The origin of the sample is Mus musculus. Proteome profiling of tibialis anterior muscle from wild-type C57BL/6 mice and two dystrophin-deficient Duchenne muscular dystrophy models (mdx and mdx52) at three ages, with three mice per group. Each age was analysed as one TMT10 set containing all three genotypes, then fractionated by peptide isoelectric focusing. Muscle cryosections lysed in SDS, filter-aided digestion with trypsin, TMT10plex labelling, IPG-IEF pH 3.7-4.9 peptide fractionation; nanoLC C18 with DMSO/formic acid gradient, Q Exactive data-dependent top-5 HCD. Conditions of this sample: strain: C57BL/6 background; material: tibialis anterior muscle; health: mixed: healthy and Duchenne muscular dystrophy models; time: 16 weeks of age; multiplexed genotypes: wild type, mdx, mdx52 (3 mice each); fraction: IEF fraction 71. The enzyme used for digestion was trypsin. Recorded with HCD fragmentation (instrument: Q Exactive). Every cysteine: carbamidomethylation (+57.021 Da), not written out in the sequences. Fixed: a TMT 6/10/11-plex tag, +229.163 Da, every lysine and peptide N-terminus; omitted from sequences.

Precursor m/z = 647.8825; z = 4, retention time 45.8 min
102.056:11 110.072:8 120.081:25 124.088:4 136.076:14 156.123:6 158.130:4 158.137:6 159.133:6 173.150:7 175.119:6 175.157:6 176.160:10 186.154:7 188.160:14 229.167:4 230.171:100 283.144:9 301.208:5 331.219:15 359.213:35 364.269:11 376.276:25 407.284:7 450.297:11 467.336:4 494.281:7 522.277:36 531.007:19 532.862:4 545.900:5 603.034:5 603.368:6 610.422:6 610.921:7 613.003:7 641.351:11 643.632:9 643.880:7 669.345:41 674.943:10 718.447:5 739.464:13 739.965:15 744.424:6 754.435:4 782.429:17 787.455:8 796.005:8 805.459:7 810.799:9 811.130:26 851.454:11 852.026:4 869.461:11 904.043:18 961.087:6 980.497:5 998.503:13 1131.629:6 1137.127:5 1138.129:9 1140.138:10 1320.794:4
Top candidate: EYFLSEIEEEKKK (firm, 99%)
Mods: only the fixed ones
Formula: C108[13C]16H198N20[15N]4O34
Monoisotopic mass: 2587.4920 Da
Matched intensity: 69%
Protein match: Kelch-like protein 41 (Klhl41, A2AUC9)
Protein's organism: Mus musculus
Observed mass: 2587.501 Da
Peaks accounted for: 376.276: y(1), 545.900: y(3)++, 364.269: y(3)+++, 610.422: y(4)++, 407.284: y(4)+++, 674.943: y(5)++, 450.297: y(5)+++, 739.464: y(6)++, 796.005: y(7)++, 531.007: y(7)+++, 904.043: y(9)++, 603.034: y(9)+++, 359.213: b(1), 522.277: b(2), 669.345: b(3), 782.429: b(4), 869.461: b(5), 998.503: b(6), 851.454: b(5)-H2O, 980.497: b(6)-H2O, 331.219: a(1), 494.281: a(2), 641.351: a(3), 754.435: a(4), 102.056: Imm-E, 120.081: Imm-F, 136.076: Imm-Y, 230.171: cleaved tag, 603.368: y(9)+++ 13C, 610.921: y(4)++ 13C, 739.965: y(6)++ 13C